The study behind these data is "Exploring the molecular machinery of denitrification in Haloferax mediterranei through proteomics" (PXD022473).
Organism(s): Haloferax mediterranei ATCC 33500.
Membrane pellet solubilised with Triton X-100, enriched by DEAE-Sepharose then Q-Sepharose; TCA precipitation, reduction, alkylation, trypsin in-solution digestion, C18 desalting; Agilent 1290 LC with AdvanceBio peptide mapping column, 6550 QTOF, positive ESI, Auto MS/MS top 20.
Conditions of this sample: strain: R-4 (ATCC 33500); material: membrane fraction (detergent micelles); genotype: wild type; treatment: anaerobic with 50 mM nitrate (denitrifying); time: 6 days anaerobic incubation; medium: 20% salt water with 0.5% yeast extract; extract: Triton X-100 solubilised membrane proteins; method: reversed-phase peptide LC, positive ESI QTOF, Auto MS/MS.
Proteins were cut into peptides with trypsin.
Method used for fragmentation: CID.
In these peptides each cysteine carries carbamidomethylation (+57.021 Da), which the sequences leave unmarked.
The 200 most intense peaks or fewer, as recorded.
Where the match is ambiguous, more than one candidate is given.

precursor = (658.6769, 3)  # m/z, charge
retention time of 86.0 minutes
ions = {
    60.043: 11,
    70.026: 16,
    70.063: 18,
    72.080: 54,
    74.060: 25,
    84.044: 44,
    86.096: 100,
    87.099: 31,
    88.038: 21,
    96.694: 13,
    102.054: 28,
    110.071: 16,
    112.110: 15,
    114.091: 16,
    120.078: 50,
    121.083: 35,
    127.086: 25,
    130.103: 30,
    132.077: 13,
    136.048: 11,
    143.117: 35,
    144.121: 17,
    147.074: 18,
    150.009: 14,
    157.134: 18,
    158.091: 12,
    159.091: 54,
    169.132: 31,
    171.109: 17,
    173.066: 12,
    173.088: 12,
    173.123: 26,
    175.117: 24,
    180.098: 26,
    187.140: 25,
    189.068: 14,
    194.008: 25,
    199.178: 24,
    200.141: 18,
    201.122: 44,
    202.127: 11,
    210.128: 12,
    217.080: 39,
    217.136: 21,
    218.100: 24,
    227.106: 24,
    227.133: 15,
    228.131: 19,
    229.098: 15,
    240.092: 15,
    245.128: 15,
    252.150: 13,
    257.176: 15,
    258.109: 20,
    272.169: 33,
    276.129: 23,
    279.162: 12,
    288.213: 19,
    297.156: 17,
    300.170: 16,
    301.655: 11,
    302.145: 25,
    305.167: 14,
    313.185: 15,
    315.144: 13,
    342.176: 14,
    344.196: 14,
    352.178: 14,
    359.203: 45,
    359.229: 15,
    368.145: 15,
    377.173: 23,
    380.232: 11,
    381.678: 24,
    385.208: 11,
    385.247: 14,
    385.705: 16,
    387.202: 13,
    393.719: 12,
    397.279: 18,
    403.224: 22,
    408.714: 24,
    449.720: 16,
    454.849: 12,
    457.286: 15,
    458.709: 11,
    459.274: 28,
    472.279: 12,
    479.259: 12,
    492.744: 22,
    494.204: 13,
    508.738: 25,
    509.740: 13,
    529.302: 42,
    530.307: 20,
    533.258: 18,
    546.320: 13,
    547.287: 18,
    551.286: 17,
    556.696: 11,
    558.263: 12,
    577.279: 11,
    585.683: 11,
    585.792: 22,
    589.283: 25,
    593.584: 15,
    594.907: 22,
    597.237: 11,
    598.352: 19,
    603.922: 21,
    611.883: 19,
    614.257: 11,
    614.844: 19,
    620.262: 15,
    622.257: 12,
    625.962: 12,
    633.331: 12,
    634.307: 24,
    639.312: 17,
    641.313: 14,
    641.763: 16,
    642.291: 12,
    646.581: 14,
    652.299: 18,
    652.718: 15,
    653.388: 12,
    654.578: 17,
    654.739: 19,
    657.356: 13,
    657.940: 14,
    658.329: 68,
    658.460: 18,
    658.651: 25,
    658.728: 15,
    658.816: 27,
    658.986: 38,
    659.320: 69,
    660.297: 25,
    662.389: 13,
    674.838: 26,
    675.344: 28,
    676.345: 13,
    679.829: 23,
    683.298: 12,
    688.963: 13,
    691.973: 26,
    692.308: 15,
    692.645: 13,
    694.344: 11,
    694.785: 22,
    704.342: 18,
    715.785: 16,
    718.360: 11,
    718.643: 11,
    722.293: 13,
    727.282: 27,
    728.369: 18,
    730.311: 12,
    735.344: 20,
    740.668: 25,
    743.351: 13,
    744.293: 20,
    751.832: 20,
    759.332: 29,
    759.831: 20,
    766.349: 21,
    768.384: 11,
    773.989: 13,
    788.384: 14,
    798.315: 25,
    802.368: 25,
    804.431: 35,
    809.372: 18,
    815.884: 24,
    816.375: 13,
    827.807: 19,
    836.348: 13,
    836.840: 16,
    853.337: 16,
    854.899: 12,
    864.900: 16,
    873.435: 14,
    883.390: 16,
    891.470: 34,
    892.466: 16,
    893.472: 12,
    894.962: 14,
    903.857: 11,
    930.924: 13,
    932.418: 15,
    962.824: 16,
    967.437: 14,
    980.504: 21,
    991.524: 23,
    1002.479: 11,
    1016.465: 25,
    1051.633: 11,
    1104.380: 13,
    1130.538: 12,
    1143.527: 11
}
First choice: WIDLAQEQVSFQGLPSR
Match probability: 0.90
Modified residues: none
Chemical formula: C89H136N24O27
Neutral mass: 1973.009 Da
Ion assignments:
y1 +R 175.117
y3 +PS 359.203
y4 +L 472.279
y5 +G 529.302
y7 +FQ 804.431
y8 +S 891.470
b2 +WI 300.170
y1-NH3 158.091
y3-NH3 342.176
y4-NH3++ 228.131
y7-H2O++ 393.719
y10-NH3++ 551.286
y12-NH3++ 679.829
b8-NH3 967.437
a2 272.169
a3 387.202
imm S 60.043
imm P 70.063
imm V 72.080
imm E-H2O 84.044
imm L/I 86.096
imm D 88.038
imm E 102.054
imm F 120.078
imm W 159.091
y5 13C 530.307
y8 13C 892.466
y8 13C2 893.472